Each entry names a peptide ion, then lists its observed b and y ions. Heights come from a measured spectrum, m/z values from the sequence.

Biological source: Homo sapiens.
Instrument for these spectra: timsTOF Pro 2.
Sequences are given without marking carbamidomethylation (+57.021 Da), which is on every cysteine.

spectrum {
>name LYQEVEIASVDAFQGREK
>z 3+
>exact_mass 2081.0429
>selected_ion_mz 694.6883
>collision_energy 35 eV
mz, RelativeIntensity, Annotation
277.15, 0.23, b2
382.71, 0.32, y6²⁺
405.21, 0.22, b3
432.26, 0.22, y3
475.74, 0.22, y8²⁺
489.28, 0.14, y4
525.27, 0.32, y9²⁺
534.26, 0.13, b4
568.79, 0.34, y10²⁺
604.31, 0.43, y11²⁺
617.34, 0.18, y5
633.32, 0.19, b5
660.85, 0.32, y12²⁺
725.37, 0.58, y13²⁺
762.37, 0.16, b6
764.40, 0.26, y6
774.90, 0.32, y14²⁺
835.44, 0.16, y7
839.43, 1.00, y15²⁺
875.45, 0.14, b7
903.46, 0.27, y16²⁺
903.95, 0.24, b16²⁺
946.49, 0.15, b8
950.47, 0.18, y8
984.99, 0.32, y17²⁺
1049.54, 0.09, y9
1136.57, 0.12, y10
1207.61, 0.20, y11
1320.69, 0.17, y12
1449.73, 0.10, y13
}

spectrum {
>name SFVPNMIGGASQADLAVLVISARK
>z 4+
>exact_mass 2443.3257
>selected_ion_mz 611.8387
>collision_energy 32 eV
mz, RelativeIntensity, Annotation
235.11, 0.40, b2
374.25, 0.32, y3
461.28, 0.43, y4
478.82, 0.75, y9²⁺
545.27, 0.11, b5
574.37, 0.67, y5
592.87, 0.25, y11²⁺
628.39, 1.00, y12²⁺
673.44, 0.42, y6
676.31, 0.25, b6
692.42, 0.11, y13²⁺
735.94, 0.42, y14²⁺
786.52, 0.28, y7
789.40, 0.21, b7
799.96, 0.37, y16²⁺
828.48, 0.49, y17²⁺
846.42, 0.44, b8
885.59, 0.40, y8
903.44, 0.43, b9
956.63, 0.38, y9
1069.71, 0.25, y10
1184.74, 0.22, y11
1255.77, 0.21, y12
}

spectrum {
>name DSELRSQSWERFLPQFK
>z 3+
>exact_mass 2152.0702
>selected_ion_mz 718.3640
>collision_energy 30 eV
mz, RelativeIntensity, Annotation
445.19, 0.73, b4
519.29, 0.23, y4
687.82, 0.96, b11²⁺
688.33, 0.76, b6
761.36, 1.00, b12²⁺
817.90, 0.96, b13²⁺
930.46, 0.80, b15²⁺
1218.54, 0.06, b10
}

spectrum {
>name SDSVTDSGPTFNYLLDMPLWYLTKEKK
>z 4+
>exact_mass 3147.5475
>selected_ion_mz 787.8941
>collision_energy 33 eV
mz, RelativeIntensity, Annotation
290.10, 0.55, b3
389.17, 0.43, b4
490.21, 0.67, b5
605.24, 0.50, b6
653.38, 1.00, y10²⁺
692.27, 0.40, b7
746.48, 0.26, y6
749.29, 0.23, b8
776.42, 0.90, y12²⁺
832.96, 0.47, y13²⁺
889.50, 0.40, y14²⁺
947.40, 0.30, b10
971.03, 0.39, y15²⁺
1028.05, 0.64, y16²⁺
1094.46, 0.68, b11
1101.59, 0.89, y17²⁺
1152.11, 0.41, y18²⁺
1200.64, 0.09, y19²⁺
1208.51, 0.17, b12
1229.15, 0.19, y20²⁺
}

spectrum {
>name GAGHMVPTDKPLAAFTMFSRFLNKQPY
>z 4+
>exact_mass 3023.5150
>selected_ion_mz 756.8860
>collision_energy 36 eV
mz, RelativeIntensity, Annotation
279.13, 1.00, y2
407.19, 0.19, y3
454.19, 0.36, b5
546.27, 0.43, b11²⁺
553.26, 0.47, b6
673.85, 0.87, b14²⁺
751.36, 0.09, b8
797.91, 0.54, b16²⁺
866.38, 0.44, b9
875.44, 0.36, y14²⁺
967.50, 0.34, y16²⁺
980.48, 0.28, b19²⁺
994.48, 0.40, b10
1016.03, 0.27, y17²⁺
1065.58, 0.25, y8
1080.08, 0.43, y18²⁺
1137.59, 0.35, y19²⁺
1188.60, 0.32, b22²⁺
1299.68, 0.20, y10
1346.69, 0.43, b14
}

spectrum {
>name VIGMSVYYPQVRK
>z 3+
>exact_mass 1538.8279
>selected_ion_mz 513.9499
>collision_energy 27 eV
mz, RelativeIntensity, Annotation
213.16, 0.53, b2
303.21, 0.35, y2
526.80, 0.42, y8²⁺
570.31, 0.68, y9²⁺
587.32, 0.23, b6
627.39, 0.42, y5
635.83, 0.47, y10²⁺
664.34, 1.00, y11²⁺
697.37, 0.42, b12²⁺
720.89, 0.36, y12²⁺
790.46, 0.45, y6
953.52, 0.56, y7
1052.59, 0.23, y8
1270.66, 0.19, y10
}

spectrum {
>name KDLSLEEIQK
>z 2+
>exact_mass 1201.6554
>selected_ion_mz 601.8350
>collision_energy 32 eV
mz, RelativeIntensity, Annotation
244.13, 0.20, b2
275.17, 0.16, y2
357.21, 0.82, b3
388.26, 0.40, y3
444.25, 0.22, b4
517.30, 0.44, y4
557.33, 0.43, b5
646.34, 0.51, y5
686.37, 0.33, b6
759.42, 0.43, y6
815.41, 0.68, b7
846.46, 0.95, y7
928.50, 0.58, b8
959.54, 1.00, y8
1056.56, 0.18, b9
1074.57, 0.76, y9
}